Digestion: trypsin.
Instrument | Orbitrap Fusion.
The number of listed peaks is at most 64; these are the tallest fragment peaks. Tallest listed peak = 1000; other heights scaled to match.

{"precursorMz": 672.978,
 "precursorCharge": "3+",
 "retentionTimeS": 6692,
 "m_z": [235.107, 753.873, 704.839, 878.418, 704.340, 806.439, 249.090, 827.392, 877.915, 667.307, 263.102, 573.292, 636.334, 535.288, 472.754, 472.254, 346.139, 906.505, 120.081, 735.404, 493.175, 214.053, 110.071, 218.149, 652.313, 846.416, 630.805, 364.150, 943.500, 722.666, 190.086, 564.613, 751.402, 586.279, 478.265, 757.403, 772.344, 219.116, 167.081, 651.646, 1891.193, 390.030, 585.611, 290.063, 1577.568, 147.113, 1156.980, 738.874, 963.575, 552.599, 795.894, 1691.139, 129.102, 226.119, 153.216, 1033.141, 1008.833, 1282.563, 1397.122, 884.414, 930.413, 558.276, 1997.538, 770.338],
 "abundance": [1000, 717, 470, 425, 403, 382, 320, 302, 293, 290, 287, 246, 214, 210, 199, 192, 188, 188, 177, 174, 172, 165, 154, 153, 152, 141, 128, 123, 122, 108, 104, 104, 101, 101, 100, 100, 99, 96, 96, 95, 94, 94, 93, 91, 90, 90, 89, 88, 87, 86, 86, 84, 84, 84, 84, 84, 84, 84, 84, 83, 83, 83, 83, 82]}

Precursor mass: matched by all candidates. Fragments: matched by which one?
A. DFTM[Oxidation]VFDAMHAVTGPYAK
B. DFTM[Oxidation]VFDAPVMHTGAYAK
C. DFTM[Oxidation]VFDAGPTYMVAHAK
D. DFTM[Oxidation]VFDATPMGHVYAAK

A, that is, DFTM[Oxidation]VFDAMHAVTGPYAK. Matched fragment ions of the b and y series: 18 for A, 11 for B, 10 for C and 10 for D.

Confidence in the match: near certain
Fragment matches: y1 = 147.113 | y2 = 218.149 | y4 = 478.265 | y5 = 535.288 | y6 = 636.334 | y7 = 735.404 | y8 = 806.439 | y9 = 943.500 | y9^2 = 472.254 | y11^2 = 573.292 | y12^2 = 630.805 | y13^2 = 704.340 | y14^2 = 753.873 | y15^2 = 827.392 | y16^2 = 877.915 | y16^3 = 585.611 | b2 = 263.102 | b3 = 364.150 | b14^2 = 770.338 | y1-H2O = 129.102 | b3-H2O = 346.139 | b4-H2O = 493.175 | a2 = 235.107 | p-CH4SO^3 = 651.646 | p-NH3^3 = 667.307 | TM[Oxidation] internal = 249.090 | immonium H = 110.071 | immonium F = 120.081 | y9^2+i = 472.754 | y13^2+i = 704.839 | y16^2+i = 878.418